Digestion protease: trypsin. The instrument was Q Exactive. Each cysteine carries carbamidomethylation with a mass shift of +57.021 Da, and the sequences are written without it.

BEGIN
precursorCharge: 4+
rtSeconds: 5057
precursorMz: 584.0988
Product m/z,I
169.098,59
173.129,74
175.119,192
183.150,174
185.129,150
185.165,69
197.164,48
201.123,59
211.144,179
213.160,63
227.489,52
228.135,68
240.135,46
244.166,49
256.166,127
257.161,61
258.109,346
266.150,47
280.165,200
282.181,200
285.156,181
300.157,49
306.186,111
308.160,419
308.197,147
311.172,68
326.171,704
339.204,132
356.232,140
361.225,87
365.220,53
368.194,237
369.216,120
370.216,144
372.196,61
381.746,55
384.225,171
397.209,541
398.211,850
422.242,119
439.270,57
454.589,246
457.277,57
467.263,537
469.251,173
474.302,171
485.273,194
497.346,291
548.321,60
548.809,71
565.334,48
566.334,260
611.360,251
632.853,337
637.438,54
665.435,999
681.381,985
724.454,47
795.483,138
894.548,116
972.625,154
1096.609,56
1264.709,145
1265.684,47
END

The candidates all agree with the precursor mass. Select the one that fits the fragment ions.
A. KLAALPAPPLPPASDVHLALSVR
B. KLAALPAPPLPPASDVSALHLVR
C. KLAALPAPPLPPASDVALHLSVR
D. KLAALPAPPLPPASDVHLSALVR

C, which is KLAALPAPPLPPASDVALHLSVR. A count of matched b and y ions gives 16 for A, 14 for B, 19 for C and 14 for D.

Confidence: very high
Interpreted peaks: y1 = 175.119; int(LAA) = 256.166; y2-NH3 = 257.161; int(PAP) = 266.150; int(ALP) = 282.181; y5²⁺ = 306.186; int(PPL) = 308.197; y3 = 361.225; b8²⁺ = 381.746; y12³⁺ = 422.242; y8-NH3²⁺ = 439.270; y13³⁺ = 454.589; y4-NH3 = 457.277; y4 = 474.302; b5 = 497.346; y10²⁺ = 548.809; y5 = 611.360; y12²⁺ = 632.853; a7 = 637.438; b7 = 665.435; y13²⁺ = 681.381; y6 = 724.454; y7 = 795.483; y8 = 894.548; b10 = 972.625; y10 = 1096.609; y12 = 1264.709